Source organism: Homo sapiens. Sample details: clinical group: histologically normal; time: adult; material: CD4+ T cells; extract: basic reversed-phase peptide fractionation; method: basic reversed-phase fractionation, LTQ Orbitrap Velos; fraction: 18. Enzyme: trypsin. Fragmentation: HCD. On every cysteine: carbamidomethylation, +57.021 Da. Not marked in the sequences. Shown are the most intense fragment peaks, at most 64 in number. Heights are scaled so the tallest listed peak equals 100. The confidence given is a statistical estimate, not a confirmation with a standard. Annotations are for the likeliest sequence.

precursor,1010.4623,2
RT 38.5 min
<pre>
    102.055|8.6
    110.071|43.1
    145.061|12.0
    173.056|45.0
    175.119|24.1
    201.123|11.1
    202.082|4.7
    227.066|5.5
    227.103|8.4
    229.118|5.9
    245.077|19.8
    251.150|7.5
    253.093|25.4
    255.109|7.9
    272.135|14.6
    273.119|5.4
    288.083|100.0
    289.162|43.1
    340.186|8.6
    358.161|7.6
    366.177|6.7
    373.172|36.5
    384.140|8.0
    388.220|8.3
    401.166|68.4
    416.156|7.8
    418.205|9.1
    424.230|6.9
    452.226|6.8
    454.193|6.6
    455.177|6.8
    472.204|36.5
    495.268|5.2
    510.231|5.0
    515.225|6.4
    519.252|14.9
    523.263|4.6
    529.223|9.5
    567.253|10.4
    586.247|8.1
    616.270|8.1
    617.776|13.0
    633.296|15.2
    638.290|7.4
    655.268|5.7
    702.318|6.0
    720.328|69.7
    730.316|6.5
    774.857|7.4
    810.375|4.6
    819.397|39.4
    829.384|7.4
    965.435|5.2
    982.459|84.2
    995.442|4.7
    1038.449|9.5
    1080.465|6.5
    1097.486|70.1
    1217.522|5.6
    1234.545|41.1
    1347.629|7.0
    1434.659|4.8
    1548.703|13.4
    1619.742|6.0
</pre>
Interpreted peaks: 175.12 y1 +R, 289.16 y2 +N, 418.21 y3 +E, 519.25 y4 +T, 633.30 y5 +N, 720.33 y6 +S, 819.40 y7 +V, 982.46 y8 +Y, 1097.49 y9 +D, 1234.55 y10 +H, 617.78 y10++, 1347.63 y11 +L, 1434.66 y12 +S, 1548.70 y14 +GG, 774.86 y14++, 1619.74 y15 +A, 810.38 y15++, 173.06 b1 +(+43.01)-E, 288.08 b2 +D, 401.17 b3 +L, 472.20 b4 +A, 529.22 b5 +G, 586.25 b6 +G, 1038.45 b10, 272.14 y2-NH3, 616.27 y5-NH3, 702.32 y6-H2O, 965.44 y8-NH3, 1080.47 y9-NH3, 1217.52 y10-NH3, 454.19 b4-H2O, 655.27 b7-H2O, 145.06 a1, 373.17 a3, 201.12 internal SL, 202.08 internal SN, 229.12 internal DL, 251.15 internal LH, 253.09 internal HD, 273.12 internal AGGS, 366.18 internal LHD, 416.16 internal HDY, 515.23 internal HDYV, 102.06 imm(E), 110.07 imm(H)
Candidate: (+43.01)-EDLAGGSLHDYVSNTENR
Certainty: secure
Runners-up: -
PTMs: carbamylation on the N-terminus
Chemical formula: C82H126N26O34
Monoisotopic mass: 2018.8930 Da
Precursor error: +8.4 ppm
Share of listed intensity explained: 87%
Protein: GTPase IMAP family member 1 (GIMAP1, Q8WWP7)
Organism: Homo sapiens
Order not fixed by the main ion series: none